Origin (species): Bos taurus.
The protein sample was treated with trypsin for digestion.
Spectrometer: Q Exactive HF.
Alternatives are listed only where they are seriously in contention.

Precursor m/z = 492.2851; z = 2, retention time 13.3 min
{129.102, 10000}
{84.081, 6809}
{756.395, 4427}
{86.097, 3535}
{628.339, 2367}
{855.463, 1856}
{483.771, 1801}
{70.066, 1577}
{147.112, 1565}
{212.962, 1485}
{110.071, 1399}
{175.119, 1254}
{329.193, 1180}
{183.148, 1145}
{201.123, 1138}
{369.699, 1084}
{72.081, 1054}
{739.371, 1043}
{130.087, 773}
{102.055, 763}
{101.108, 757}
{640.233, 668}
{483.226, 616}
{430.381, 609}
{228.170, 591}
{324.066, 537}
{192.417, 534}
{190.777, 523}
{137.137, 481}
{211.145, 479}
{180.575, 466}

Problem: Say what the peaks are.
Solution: imm(K-NH3) at 84.081, y7 at 756.395, imm(L/I) at 86.097, y6 at 628.339, y8 at 855.463, parent-NH3++ at 483.771, imm(P) at 70.066, y1 at 175.119, y3 at 329.193, y7-H2O++ at 369.699, imm(V) at 72.081, y7-NH3 at 739.371, imm(E) at 102.055, a1 at 101.108, b2 at 228.170, b2-NH3 at 211.145

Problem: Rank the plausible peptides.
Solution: {"KVQGLEGPR": "99%"}